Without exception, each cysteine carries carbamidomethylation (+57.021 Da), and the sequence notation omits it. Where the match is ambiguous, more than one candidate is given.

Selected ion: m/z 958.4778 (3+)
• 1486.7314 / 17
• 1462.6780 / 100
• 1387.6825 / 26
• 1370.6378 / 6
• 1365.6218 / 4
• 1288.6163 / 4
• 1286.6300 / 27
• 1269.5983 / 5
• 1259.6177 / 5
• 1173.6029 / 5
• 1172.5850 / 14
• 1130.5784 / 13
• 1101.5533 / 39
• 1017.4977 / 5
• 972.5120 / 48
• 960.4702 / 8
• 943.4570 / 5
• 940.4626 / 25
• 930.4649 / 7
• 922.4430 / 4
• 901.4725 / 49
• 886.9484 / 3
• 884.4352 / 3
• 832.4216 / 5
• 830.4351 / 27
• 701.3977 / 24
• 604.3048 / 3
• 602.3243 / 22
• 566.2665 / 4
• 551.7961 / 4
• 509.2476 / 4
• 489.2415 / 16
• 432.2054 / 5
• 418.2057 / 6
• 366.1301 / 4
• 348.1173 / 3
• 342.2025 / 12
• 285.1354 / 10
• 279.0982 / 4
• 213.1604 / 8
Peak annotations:
mz,ion
418.2057,y3 +QDR
489.2415,y4 +A
602.3243,y5 +I
701.3977,y6 +V
830.4351,y7 +E
901.4725,y8 +A
972.5120,y9 +A
1101.5533,y10 +E
1172.5850,y11 +A
1286.6300,y12 +N
1387.6825,y13 +T
285.1354,b2 +FH
432.2054,b3 +F
832.4216,b6 +K[Carbamyl]TQ
960.4702,b7 +Q
1017.4977,b8 +G
509.2476,b8(2+)
1130.5784,b9 +I
1259.6177,b10 +E
1486.7314,b12 +NL
886.9484,b15(2+) +TNA
884.4352,y8-17
1269.5983,y12-17
1370.6378,y13-17
943.4570,b7-17
213.1604,int VI
342.2025,int EVI
Peptide call: FHFK[Carbamyl]TQQGIENLTNAEAAEVIAQDR (confidence 90%)
Modifications: carbamylation on K4; Formula: C124H193N37O42; Explained intensity: 71%; Cleavages seen: 18 of 24; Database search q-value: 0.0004; Measured neutral mass: 2872.412 Da; Order not fixed by the main ion series: F1-H2, K4-Q6, N11-L12, Q23-R25

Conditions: The specimen is from Pseudomonas aeruginosa BWHPSA046. Experimental condition: strain: PAO1; material: total cell lysate; extract: streptavidin enrichment of desthiobiotin-clicked proteins. For digestion, trypsin was used. What were the spectra measured on? Q Exactive Plus. Fragment m/z values are singly charged equivalents where a charge could be assigned, and as recorded otherwise.